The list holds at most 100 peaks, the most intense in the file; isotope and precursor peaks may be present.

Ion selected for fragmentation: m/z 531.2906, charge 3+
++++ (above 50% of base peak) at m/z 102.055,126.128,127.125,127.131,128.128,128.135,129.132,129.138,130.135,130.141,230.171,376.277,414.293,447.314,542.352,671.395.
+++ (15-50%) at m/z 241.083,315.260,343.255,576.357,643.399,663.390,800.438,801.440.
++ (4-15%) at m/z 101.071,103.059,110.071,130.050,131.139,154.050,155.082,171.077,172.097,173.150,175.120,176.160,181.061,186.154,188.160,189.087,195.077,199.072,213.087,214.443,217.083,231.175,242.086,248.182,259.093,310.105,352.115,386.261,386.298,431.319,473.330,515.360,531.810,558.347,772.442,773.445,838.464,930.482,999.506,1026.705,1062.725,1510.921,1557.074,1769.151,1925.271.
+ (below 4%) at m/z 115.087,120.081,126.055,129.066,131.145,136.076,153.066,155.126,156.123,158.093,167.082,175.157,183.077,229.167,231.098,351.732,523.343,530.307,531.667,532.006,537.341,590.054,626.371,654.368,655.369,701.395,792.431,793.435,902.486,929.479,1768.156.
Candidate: (tmt)-LAQEEESEAK(tmt) (99%)
Modifications: a TMT 6/10/11-plex tag on the N-terminus and a TMT 6/10/11-plex tag on K10; Formula: C62[13C]8H116N14[15N]2O25; Precursor error: -0.4 ppm; Intensity explained: 83%; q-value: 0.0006; Protein: Pescadillo homolog (PES1, O00541); Neutral mass: 1590.850 Da
Assigned peaks:
  101.071 imm Q
  102.055 imm E
  103.059 imm E isotope
  126.128 reporter
  127.125 reporter
  127.131 reporter
  128.128 reporter
  128.135 reporter
  129.132 reporter
  129.138 reporter
  130.135 reporter
  130.141 reporter
  131.139 reporter
  131.145 reporter
  189.087 ES-CO internal
  199.072 ES-H2O internal
  217.083 ES internal
  230.171 whole tag
  231.098 EE-CO internal
  231.175 whole tag isotope
  241.083 EE-H2O internal
  242.086 EE-H2O internal isotope
  259.093 EE internal
  315.260 a1
  343.255 b1
  376.277 y1
  386.298 a2
  414.293 b2
  447.314 y2
  542.352 b3
  558.347 y3-H2O
  576.357 y3
  643.399 a4
  654.368 b4-NH3
  663.390 y4
  671.395 b4
  772.442 a5
  792.431 y5
  800.438 b5
  929.479 b6

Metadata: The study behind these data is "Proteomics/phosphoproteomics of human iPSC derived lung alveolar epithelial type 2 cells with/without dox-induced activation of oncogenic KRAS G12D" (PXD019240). The sample is from Homo sapiens. Sample conditions: strain: iPSC line with NKX2-1 GFP and SFTPC tdTomato reporters; material: iPSC-derived alveolar epithelial type 2 cells; genotype: doxycycline-inducible KRAS G12D in AAVS1; extract: whole proteome; tmt mix: doxycycline vs vehicle. Enzyme: trypsin. MS instrument: Q Exactive HF-X. Where isotope peaks gave a fragment's charge, it was converted to its singly charged m/z.